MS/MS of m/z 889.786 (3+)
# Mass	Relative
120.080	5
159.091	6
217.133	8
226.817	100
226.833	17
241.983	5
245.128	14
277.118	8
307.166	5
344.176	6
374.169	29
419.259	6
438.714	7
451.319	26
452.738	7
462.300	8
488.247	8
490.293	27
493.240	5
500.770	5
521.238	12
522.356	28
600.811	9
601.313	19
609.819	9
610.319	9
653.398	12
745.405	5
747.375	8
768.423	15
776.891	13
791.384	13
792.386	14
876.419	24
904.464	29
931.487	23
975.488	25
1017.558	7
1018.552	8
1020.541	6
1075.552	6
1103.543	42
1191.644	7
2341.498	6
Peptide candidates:
1. (tmtpro)-NAPC(cam)EVQPFEFIYDMAK(tmtpro) (very high, 99%)
Mods: a TMTpro tag on the N-terminus, carbamidomethylation on C4 and a TMTpro tag on K17; Calculated mass: 2666.3370 Da; Share of listed intensity explained: 47%; Bond coverage: 12 of 16; Organism: Bdellovibrio bacteriovorus; Observed mass: 2666.336 Da; Stretches of unproven order: P3-C4, P8-E10, F11-I12
Peak assignments:
451.32	y_1
522.36	y_2
653.40	y_3
768.42	y_4
931.49	y_5
1191.64	y_7
419.26	b_1
490.29	b_2
747.38	b_4
876.42	b_5
975.49	b_6
1103.54	b_7
462.30	a_2
1075.55	a_7
374.17	internal-PFE
521.24	internal-PFEF
120.08	imm(F)

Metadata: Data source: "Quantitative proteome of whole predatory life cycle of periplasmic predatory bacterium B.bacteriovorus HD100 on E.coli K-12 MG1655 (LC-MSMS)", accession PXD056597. Biological source: Bdellovibrio bacteriovorus HD100. Conditions of this sample: strain: HD100 and K-12 MG1655; material: cell pellet; genotype: wild type; medium: Ca/HEPES buffer. Cleaved with trypsin. Data were collected on Orbitrap Fusion Lumos.